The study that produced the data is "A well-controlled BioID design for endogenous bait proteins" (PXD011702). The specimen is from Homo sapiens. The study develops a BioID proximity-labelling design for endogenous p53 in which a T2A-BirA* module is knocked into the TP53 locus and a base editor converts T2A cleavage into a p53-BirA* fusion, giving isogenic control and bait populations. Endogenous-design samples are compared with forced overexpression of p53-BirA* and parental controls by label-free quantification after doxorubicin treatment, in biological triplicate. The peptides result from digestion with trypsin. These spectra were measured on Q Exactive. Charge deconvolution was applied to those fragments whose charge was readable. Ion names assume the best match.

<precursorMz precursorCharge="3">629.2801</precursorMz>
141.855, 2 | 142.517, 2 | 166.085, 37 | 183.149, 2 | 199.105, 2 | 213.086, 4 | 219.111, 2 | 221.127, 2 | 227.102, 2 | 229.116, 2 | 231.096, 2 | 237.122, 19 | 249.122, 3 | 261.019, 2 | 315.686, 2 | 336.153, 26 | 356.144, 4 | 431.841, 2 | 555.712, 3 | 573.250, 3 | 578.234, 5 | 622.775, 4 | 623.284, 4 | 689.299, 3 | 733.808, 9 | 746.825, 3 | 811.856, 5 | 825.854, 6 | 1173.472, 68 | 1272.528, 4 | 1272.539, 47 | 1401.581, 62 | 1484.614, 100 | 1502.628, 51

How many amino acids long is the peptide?
Residues: 16.

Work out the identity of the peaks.
166.085 y1, 199.105 a2, 213.086 int. ET-18, 219.111 y2-18, 221.127 int. TF-28, 227.102 b2, 229.116 int. EV, 231.096 int. ET, 237.122 y2, 249.122 int. TF, 356.144 b3, 578.234 b10-18(2+), 1173.472 b10, 1272.539 b11, 1401.581 b12, 1484.614 b13-18, 1502.628 b13

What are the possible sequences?
PEEVHHGEEEVETFAF, 0.98

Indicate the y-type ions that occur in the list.
y1 and y2.